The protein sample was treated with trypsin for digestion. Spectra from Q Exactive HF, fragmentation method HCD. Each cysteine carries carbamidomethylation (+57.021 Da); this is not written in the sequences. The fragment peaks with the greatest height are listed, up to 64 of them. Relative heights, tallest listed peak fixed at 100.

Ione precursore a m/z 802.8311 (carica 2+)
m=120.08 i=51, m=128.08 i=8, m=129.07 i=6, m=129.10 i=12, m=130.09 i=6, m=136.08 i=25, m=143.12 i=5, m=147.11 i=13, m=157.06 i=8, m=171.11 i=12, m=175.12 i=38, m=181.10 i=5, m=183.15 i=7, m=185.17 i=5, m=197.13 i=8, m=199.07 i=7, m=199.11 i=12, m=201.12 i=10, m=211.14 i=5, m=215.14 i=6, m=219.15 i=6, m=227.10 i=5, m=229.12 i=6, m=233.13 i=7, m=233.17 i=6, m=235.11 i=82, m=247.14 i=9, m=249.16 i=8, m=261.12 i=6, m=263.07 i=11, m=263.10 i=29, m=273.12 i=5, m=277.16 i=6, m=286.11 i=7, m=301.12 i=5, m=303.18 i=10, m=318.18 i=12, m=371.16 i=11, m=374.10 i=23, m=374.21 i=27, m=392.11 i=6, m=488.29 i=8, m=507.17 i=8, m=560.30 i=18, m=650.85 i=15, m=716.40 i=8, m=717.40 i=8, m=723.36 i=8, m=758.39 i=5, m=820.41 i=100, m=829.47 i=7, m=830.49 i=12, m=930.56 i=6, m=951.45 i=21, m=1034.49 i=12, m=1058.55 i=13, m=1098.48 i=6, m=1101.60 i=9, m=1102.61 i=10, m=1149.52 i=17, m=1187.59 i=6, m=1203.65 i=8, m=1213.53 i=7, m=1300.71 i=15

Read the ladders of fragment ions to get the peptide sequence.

At charge 2+, a precursor m/z of 802.8311 gives a neutral mass of 1603.648 Da.

y ladder (C-terminus first), start = water + proton (19.018):
y1 175.12: +156.10 = R
y2 303.18: +128.06 = Q
y3 374.21: +71.03 = A
y4 560.30: +186.09 = W
y5 723.36: +163.06 = Y
y6 820.41: +97.05 = P
y7 951.45: +131.04 = M
y8 1098.48: +147.03 = M(+15.99)
y9 1213.53: +115.05 = D
Last y ion to MH+: 391.12 = a gap, not read here

b series read N-terminus first; origin at a proton (1.007):
b2 263.10: +262.09 = a mass that would fit D + F, or M + M
b4 507.17: +244.07 = a mass that would fit D + E, or M(+15.99) + P

Across the two ladders, b 263.10 to the complement of y 1213.53: 129.03 = E

Together the steps give (262.09 Da)EDM(ox)MPYWAQR, with each open stretch written as its mass.

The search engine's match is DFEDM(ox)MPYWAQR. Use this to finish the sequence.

DF accounts for the 262.09 gap (calc. 262.095).
The peptide's calculated mass is 1603.644 Da.

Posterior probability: 0.98
Assignments: [(175.12, "y1"), (303.18, "y2"), (374.21, "y3"), (560.30, "y4"), (723.36, "y5"), (820.41, "y6"), (951.45, "y7"), (1098.48, "y8"), (1213.53, "y9"), (263.10, "b2"), (507.17, "b4"), (1034.49, "y8-CH4SO"), (1149.52, "y9-CH4SO"), (235.11, "a2"), (233.13, "int(PY-CO)"), (261.12, "int(PY)"), (263.07, "int(DM(ox))"), (374.10, "int(EDM(ox)-H2O)"), (392.11, "int(EDM(ox))"), (120.08, "imm(F)"), (136.08, "imm(Y)")]